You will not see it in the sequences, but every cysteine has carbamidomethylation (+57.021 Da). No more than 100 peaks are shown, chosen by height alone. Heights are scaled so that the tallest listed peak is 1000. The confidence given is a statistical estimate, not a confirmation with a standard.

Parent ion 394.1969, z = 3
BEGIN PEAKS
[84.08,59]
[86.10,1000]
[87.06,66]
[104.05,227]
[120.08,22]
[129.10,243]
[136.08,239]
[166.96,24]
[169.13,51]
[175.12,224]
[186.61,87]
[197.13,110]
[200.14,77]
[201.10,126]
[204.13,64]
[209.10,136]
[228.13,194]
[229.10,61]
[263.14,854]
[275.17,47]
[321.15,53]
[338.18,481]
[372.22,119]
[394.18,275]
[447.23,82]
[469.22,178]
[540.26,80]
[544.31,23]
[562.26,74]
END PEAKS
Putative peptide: INIDANAMYR 0.99
Modifications: none
Precursor error: -1.5 ppm
Explained intensity: 53%
Bond coverage: 5 of 9
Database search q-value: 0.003
Protein match: Succinate--CoA ligase [ADP-forming] subunit beta (sucC, Q88FB2)
Protein positions: 216-225
Protein's organism: Pseudomonas putida
Neutral mass: 1179.569 Da
Annotation:
86.10 imm. L/I
87.06 imm. N
104.05 imm. M
136.08 imm. Y
175.12 y1
200.14 a2
228.13 b2
321.15 y2-NH3
338.18 y2
469.22 y3
540.26 y4

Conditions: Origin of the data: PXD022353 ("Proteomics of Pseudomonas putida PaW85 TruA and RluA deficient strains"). Taxon: Pseudomonas putida KT2440. Experimental condition: strain: PaW85 (KT2440 isogenic); material: whole cells; genotype: rluA deletion; medium: M9 glucose + casamino acids; time: mid-log phase. The digest was prepared with trypsin. Analysis was carried out on LTQ Orbitrap XL.